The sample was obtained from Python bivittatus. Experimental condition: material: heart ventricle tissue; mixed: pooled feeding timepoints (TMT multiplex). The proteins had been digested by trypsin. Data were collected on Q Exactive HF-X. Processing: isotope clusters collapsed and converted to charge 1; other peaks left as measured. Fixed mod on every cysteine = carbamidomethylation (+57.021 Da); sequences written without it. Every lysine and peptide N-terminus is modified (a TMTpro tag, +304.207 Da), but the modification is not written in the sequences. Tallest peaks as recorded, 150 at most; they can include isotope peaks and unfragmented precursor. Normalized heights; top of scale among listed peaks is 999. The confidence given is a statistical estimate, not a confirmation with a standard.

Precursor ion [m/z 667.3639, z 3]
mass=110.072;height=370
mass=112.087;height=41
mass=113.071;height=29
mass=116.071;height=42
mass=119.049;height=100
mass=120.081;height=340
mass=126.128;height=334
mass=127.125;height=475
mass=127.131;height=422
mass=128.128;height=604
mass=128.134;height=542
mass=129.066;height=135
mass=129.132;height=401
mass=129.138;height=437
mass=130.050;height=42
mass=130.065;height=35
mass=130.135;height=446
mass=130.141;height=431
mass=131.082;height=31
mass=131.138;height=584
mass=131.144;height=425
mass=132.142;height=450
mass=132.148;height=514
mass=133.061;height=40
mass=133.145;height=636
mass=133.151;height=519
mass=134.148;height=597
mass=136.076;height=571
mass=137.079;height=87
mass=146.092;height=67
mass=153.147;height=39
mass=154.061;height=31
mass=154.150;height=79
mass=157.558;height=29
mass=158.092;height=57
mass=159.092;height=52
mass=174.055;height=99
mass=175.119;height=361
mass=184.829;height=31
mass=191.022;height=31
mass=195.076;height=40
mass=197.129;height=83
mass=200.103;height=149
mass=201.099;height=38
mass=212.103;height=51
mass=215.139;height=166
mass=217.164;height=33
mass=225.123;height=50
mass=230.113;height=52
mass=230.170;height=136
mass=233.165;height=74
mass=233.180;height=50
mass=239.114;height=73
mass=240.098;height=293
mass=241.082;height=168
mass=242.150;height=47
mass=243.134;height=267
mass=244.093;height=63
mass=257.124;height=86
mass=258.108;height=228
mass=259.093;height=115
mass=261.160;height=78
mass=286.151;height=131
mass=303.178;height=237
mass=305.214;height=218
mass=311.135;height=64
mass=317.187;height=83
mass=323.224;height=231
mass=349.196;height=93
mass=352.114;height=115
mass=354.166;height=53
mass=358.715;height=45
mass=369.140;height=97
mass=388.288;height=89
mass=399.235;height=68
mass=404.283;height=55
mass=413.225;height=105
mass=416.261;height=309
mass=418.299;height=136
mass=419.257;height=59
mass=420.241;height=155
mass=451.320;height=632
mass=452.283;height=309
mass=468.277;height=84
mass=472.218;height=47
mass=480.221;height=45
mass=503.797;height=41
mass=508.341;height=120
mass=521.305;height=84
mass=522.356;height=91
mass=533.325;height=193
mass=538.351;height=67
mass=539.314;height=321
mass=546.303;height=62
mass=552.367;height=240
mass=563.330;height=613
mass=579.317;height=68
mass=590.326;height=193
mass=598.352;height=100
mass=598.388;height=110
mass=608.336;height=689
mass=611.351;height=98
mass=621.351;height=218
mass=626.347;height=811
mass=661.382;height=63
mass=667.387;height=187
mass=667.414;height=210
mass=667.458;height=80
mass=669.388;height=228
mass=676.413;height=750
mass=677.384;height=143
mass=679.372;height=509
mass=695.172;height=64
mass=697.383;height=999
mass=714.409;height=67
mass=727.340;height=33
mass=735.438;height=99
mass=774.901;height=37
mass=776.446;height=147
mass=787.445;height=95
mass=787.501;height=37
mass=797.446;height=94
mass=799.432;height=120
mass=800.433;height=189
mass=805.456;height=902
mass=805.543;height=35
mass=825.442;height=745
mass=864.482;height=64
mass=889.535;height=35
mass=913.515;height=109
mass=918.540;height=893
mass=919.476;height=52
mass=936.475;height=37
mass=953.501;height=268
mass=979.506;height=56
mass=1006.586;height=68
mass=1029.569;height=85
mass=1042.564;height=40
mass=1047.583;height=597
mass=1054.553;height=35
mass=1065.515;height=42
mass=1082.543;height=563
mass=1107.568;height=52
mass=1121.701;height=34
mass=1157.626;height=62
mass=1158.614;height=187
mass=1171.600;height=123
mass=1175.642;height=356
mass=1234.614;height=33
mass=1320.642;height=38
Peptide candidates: {"FSSAQQELELFLQR": "99%"}
PTMs: only the fixed ones | Elemental formula: C84[13C]7H143N21[15N]2O27 | Mass error: -0.0 ppm | Matched intensity: 72% | Bond coverage: 13 of 13 | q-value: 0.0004 | Protein: Utrophin isoform X1 (UTRN, A0A9F3QUL7) | Residues: 883-896 | Taxon: Python bivittatus | Measured neutral mass: 1999.070 Da | Order taken from the database: none
Marked peaks:
ion	m/z
immonium R-NH3	112.087
immonium F	120.081
reporter	126.128
reporter	127.125
reporter	127.131
reporter	128.128
reporter	128.134
reporter	129.132
reporter	129.138
reporter	130.135
reporter	130.141
reporter	131.138
reporter	131.144
reporter	132.142
reporter	132.148
reporter	133.145
reporter	133.151
reporter	134.148
y1-NH3	158.092
y1	175.119
internal AQ	200.103
internal EL-CO	215.139
internal EL-H2O	225.123
internal QE-CO	230.113
internal LF-CO	233.165
internal QE-H2O	240.098
internal LQ	242.150
internal EL	243.134
internal QQ	257.124
internal QE	258.108
internal LF	261.160
y2-NH3	286.151
y2	303.178
cleaved tag	305.214
y3-NH3	399.235
y3	416.261
b1	452.283
b2-H2O	521.305
b2	539.314
y4-NH3	546.303
y4	563.330
y9-H2O^2	579.317
a3	598.352
b3-H2O	608.336
b3	626.347
a4	669.388
y5	676.413
b4-H2O	679.372
b4	697.383
y13^2	774.901
y6-H2O	787.445
a5	797.446
y6	805.456
b5	825.442
y7	918.540
b6-NH3	936.475
b6	953.501
y8-H2O	1029.569
y8	1047.583
a7	1054.553
b7-NH3	1065.515
b7	1082.543
y9-H2O	1157.626
y9-NH3	1158.614
y9	1175.642